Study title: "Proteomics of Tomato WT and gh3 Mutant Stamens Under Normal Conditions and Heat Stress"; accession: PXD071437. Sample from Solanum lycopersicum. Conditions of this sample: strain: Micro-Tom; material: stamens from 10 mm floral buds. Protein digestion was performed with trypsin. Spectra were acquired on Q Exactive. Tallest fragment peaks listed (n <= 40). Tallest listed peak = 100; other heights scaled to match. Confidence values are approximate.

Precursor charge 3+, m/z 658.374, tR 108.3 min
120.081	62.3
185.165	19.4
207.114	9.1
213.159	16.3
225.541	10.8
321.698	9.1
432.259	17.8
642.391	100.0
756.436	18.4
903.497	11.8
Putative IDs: {"LVSLQTLDLSFNPLGLSR": "90%"}
Modifications: none
Elemental formula: C89H149N23O27
Monoisotopic mass: 1972.0993 Da
Cleavages seen: 6 of 17
Protein match: non-specific serine/threonine protein kinase (A0A3Q7F740)
Neutral mass: 1972.100 Da
Fragment ions:
120.081	62.3 immonium F
185.165	19.4 a2
207.114	9.1 none
213.159	16.3 b2
225.541	10.8 none
321.698	9.1 y6^2
432.259	17.8 y4
642.391	100.0 b6
756.436	18.4 y7
903.497	11.8 y8